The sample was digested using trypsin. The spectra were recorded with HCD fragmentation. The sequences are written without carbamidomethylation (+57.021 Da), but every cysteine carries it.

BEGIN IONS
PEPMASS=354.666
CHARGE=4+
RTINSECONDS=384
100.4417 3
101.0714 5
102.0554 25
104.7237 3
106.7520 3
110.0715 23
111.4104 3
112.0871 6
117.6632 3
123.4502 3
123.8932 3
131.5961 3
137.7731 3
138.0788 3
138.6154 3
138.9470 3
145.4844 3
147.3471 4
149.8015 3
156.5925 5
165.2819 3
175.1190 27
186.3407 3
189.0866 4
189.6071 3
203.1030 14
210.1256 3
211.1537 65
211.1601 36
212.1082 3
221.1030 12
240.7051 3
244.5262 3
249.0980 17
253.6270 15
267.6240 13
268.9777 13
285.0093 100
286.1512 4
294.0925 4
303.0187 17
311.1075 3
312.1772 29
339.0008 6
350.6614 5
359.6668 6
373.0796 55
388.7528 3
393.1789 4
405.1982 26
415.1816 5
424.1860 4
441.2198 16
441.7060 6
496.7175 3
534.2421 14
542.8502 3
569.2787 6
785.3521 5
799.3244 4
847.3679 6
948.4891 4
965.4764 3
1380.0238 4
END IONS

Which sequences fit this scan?
(pyro)-QHREPSEQEHR
Match confidence: 99%

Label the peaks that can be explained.
y1 175.1190, y2 312.1772, y2^2 156.5925, y3 441.2198, y4 569.2787, y6 785.3521, y6^2 393.1789, y7^2 441.7060, b2 249.0980, b3 405.1982, b3^2 203.1030, b4 534.2421, b4^2 267.6240, b6^2 359.6668, b7 847.3679, b7^2 424.1860, y3-H2O^2 212.1082, b6-H2O^2 350.6614, b7-H2O^2 415.1816, a2 221.1030, immonium Q 101.0714, immonium E 102.0554, immonium H 110.0715, immonium R-NH3 112.0871